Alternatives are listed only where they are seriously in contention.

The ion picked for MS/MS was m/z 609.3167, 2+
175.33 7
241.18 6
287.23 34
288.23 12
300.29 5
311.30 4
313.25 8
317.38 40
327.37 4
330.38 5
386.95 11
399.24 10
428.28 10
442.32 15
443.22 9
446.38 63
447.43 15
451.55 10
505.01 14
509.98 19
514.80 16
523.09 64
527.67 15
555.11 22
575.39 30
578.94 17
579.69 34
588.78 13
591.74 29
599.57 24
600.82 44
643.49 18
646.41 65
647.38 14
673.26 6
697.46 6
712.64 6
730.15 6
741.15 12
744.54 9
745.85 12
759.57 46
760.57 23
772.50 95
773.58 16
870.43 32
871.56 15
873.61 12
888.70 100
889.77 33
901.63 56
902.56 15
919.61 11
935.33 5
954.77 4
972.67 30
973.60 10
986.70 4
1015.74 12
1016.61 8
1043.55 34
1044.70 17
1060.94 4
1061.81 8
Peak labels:
175.33: y1
300.29: y3-NH3
313.25: b2-NH3
317.38: y3
330.38: b2
386.95: b6 2+
428.28: y4-H2O
442.32: b3-NH3
446.38: y4
447.43: y4 M+1
451.55: b7 2+
523.09: y9 2+
575.39: y5
643.49: b5
646.41: y6
647.38: y6 M+1
744.54: a6
759.57: y7
760.57: y7 M+1
772.50: b6
773.58: b6 M+1
873.61: a7
888.70: y8
889.77: y8 M+1
901.63: b7
902.56: b7 M+1
972.67: b8
973.60: b8 M+1
1043.55: b9
1044.70: y9
Plausible peptides:
- [Delta:H(2)C(2)]-FRELAEEAAR - 0.90
Mods: an acetaldehyde adduct on the N-terminus | Calculated mass: 1216.6200 Da | Mass error: -1.0 ppm | Intensity explained: 65% | Species: Homo sapiens | Order taken from the database: none

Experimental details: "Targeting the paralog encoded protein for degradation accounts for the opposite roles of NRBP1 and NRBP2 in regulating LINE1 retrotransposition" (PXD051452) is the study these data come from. The sample was obtained from Homo sapiens. The sample was digested using trypsin. Fragment masses are of low resolution, good to about 0.5 m/z.